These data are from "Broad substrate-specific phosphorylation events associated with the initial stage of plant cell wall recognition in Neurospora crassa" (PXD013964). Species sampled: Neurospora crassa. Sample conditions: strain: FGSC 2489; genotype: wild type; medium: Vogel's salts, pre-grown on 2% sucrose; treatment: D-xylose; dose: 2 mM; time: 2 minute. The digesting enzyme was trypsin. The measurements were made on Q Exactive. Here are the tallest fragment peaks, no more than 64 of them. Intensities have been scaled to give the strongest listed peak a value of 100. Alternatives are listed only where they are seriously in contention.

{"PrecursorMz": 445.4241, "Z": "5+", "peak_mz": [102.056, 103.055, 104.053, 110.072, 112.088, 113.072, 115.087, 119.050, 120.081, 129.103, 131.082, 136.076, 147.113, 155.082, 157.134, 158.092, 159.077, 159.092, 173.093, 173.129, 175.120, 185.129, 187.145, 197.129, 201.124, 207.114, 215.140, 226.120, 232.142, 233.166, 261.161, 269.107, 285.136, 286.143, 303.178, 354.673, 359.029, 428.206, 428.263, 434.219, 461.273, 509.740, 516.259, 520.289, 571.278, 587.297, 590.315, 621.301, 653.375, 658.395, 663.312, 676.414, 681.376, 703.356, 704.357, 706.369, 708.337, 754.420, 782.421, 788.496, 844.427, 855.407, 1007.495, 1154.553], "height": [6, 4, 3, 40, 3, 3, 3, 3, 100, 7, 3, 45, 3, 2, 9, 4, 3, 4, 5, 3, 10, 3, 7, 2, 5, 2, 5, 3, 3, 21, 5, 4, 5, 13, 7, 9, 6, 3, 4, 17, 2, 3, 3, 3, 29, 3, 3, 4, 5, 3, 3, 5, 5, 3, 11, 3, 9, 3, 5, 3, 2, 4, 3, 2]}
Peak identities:
120.081,Imm-F
136.076,Imm-Y
110.072,Imm-H
571.278,y5
233.166,a2
434.219,y4
286.143,y5++
175.120,y1
708.337,y6
354.673,y6++
303.178,y3
187.145,internal LT-CO
102.056,Imm-E
285.136,internal FH
261.161,b2
215.140,internal LT
269.107,internal HM
621.301,y15+++
428.263,internal TGIR
158.092,y1-NH3
855.407,y7
509.740,y8++
159.077,internal TG
428.206,y7++
131.082,internal TG-CO
226.120,internal PQ
104.053,Imm-M
112.088,Imm-R-NH3
232.142,y2
197.129,internal LT-H2O
ID: FLTGIRPQEYYFHHMAGR 0.99
PTMs: none
Error: -0.1 ppm
Intensity explained: 74%
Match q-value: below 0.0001
Organism: Neurospora crassa
Neutral mass: 2222.084 Da
Order not shown by the fragments: F1-L2, G4-Y10